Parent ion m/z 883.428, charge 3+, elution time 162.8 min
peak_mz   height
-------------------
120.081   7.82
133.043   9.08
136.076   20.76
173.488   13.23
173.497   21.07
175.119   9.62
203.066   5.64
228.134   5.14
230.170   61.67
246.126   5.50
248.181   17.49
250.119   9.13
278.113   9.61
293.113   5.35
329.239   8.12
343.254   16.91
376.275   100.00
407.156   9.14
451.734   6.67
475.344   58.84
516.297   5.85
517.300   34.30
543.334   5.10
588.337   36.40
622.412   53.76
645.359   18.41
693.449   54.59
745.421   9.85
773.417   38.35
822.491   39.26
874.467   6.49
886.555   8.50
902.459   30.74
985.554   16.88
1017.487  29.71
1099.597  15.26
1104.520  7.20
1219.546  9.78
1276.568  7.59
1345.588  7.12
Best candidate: [TMT6plex]-LMAGQE[Carboxy]DSNGC[Carbamidomethyl]INYEAFVK[TMT6plex], moderate, 75%; anything else, very weak, 25%
Measured neutral mass: 2647.262 Da
Fragment ions:
immonium F 120.081
immonium C(cam) 133.043
immonium Y 136.076
int(DS) 203.066
int(IN) 228.134
cleaved tag 230.170
int(NY-CO) 250.119
int(NY) 278.113
int(YE) 293.113
b1 343.254
y1 376.275
int(NYE) 407.156
y2 475.344
y3 622.412
y4 693.449
y5 822.491
y6 985.554
y7 1099.597
b9 1219.546
b10 1276.568

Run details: Species sampled: Sus scrofa domesticus. The digesting enzyme was trypsin. Setup: Orbitrap Fusion, HCD.